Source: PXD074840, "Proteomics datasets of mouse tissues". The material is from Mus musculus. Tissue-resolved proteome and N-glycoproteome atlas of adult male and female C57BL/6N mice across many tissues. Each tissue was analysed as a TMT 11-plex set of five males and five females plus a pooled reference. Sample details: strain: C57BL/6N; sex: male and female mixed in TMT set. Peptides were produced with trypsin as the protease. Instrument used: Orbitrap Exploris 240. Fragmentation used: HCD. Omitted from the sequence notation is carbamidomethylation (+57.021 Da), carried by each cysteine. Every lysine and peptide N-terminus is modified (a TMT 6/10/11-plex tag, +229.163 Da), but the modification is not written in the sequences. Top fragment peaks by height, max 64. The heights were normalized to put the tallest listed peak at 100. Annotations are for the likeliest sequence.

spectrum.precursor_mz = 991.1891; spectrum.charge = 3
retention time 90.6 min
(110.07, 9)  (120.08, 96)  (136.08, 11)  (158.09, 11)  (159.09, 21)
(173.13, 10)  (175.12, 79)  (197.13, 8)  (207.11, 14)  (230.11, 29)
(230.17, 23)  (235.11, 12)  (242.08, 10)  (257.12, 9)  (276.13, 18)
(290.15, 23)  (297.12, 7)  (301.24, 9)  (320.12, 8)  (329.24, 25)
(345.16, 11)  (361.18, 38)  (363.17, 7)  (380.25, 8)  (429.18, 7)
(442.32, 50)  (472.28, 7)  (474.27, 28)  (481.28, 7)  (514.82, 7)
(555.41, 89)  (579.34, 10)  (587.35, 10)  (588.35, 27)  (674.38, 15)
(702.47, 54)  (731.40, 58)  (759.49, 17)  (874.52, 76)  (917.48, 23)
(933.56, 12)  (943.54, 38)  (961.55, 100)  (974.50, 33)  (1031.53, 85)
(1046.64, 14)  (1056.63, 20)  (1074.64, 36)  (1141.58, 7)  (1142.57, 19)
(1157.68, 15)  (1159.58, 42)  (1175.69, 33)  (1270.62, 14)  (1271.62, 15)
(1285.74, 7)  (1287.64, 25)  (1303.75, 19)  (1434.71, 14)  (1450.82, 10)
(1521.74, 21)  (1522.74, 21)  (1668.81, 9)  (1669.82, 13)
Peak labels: y1 +R (175.12), y2 +D (290.15), y3 +A (361.18), y4 +L (474.27), y5 +L (587.35), y6 +S (674.38), y7 +G (731.40), y8 +W (917.48), y9 +G (974.50), y10 +G (1031.53), y11 +Q (1159.58), y12 +Q (1287.64), y13 +F (1434.71), y14 +S (1521.74), y15 +F (1668.81), b1 +V (329.24), b2 +L (442.32), b3 +L (555.41), b4 +F (702.47), b5 +G (759.49), b6 +D (874.52), b7 +S (961.55), b8 +I (1074.64), b9 +T (1175.69), b10 +Q (1303.75), b11 +F (1450.82), y1-NH3 (158.09), y11-H2O (1141.58), y11-NH3 (1142.57), y12-NH3 (1270.62), b7-H2O (943.54), b8-H2O (1056.63), b9-H2O (1157.68), b10-H2O (1285.74), a1 (301.24), a7 (933.56), a8 (1046.64), internal FS-CO (207.11), internal TQ (230.11), internal FS (235.11), internal QQ (257.12), internal QF (276.13), internal FGD (320.12), internal QFS-H2O (345.16), internal QFS (363.17), immonium F (120.08), immonium W (159.09), whole tag (230.17), y12-NH3 M+1 (1271.62), y14 M+1 (1522.74), y15 M+1 (1669.82)
Peptide call: VLLFGDSITQFSFQQGGWGSLLADR
Match confidence: 0.99
PTMs: only the fixed ones; Chemical formula: C134[13C]4H208N33[15N]O39; Cleavages seen: 24 of 24; Taxon: Mus musculus; Order taken from the database: none